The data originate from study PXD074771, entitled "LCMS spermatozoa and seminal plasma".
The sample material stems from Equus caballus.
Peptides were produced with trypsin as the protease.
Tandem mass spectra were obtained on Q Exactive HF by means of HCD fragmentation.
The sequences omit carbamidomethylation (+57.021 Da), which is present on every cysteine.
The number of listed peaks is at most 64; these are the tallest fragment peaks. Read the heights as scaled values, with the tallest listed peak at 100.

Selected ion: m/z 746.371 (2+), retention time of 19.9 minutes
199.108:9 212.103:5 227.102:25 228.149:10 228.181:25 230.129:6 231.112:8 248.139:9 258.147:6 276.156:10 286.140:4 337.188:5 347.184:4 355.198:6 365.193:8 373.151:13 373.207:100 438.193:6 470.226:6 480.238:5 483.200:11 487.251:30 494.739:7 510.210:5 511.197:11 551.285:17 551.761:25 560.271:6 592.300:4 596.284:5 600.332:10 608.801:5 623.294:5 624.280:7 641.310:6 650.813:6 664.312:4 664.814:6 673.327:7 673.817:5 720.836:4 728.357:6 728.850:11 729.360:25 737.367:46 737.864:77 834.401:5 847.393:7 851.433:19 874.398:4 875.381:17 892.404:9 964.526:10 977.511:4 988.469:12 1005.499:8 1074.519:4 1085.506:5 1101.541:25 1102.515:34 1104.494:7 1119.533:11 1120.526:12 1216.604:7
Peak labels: y2 +EK (276.156); y3 +P (373.207); y4 +N (487.251); y5 +L (600.332); y7 +NH (851.433); y8 +L (964.526); y9^2 +H (551.285); b5 (641.310); b7 +NH (892.404); b8 +L (1005.499); b9 +N (1119.533); b9^2 (560.271); b10 +P (1216.604); b10^2 (608.801); b11^2 +E (673.327); y2-H2O (258.147); y3-H2O (355.198); y4-NH3 (470.226); y7-NH3 (834.401); y11-NH3^2 (673.817); b3-H2O (373.151); b4-H2O (510.210); b4-NH3 (511.197); b5-H2O (623.294); b5-NH3 (624.280); b7-H2O (874.398); b7-NH3 (875.381); b7-NH3^2 (438.193); b8-NH3 (988.469); b8-NH3^2 (494.739); b9-H2O (1101.541); b9-NH3 (1102.515); b9-NH3^2 (551.761); b11-H2O^2 (664.312); b11-NH3^2 (664.814); a2 (248.139); precursor-H2O^2 (737.367); precursor-NH3^2 (737.864); internal-PE-CO (199.108); internal-NP (212.103); internal-PE (227.102); internal-HLN (365.193); b9+i (1120.526)
Candidates:
1) QFDHLNHLNPEK: almost certain
Modified residues: none
Calculated mass: 1490.7266 Da
Share of listed intensity explained: 80%
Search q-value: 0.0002
Residues the ladder does not order: Q1-D3, N6-H7